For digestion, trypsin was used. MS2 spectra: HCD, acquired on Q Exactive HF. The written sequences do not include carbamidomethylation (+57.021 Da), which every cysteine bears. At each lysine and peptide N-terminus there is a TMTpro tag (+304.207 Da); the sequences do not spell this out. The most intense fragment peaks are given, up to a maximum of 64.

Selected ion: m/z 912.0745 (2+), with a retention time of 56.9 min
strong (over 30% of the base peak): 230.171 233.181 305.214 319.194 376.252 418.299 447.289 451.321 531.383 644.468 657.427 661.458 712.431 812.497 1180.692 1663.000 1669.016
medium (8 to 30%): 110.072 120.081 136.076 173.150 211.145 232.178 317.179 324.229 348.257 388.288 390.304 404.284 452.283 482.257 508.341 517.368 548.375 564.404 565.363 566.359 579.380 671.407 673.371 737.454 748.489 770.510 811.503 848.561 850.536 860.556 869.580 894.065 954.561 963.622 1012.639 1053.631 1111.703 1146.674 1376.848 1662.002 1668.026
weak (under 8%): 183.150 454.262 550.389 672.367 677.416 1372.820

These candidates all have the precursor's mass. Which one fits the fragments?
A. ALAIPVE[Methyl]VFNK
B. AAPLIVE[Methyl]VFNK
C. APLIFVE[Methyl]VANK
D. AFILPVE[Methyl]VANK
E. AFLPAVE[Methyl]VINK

B, which is AAPLIVE[Methyl]VFNK. Matched b and y fragment ions: 12 for A, 15 for B, 4 for C, 4 for D and 4 for E.

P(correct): 0.90
Labelled peaks: 451.32 is y1 +K, 565.36 is y2 +N, 712.43 is y3 +F, 811.50 is y4 +V, 954.56 is y5 +E[Methyl], 1053.63 is y6 +V, 1376.85 is y9 +PLI, 376.25 is b1 +A, 447.29 is b2 +A, 657.43 is b4 +PL, 770.51 is b5 +I, 869.58 is b6 +V, 1012.64 is b7 +E[Methyl], 1111.70 is b8 +V, 1372.82 is b10 +FN, 348.26 is a1, 324.23 is internal PLI, 566.36 is internal PLIVE[Methyl], 120.08 is immonium F, 305.21 is intact tag